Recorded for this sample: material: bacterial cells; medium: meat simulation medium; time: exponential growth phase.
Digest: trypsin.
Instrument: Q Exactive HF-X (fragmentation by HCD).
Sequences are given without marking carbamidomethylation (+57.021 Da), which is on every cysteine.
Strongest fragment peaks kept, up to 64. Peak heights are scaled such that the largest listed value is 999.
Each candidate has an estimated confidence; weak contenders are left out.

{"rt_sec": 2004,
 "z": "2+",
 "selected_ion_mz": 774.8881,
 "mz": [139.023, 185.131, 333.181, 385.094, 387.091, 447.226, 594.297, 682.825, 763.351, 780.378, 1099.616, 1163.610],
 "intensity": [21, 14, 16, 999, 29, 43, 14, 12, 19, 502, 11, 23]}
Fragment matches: b2 (185.131); y12²⁺ (682.825)
Shortlist:
#1 IAASGETTHCFINK, 0.60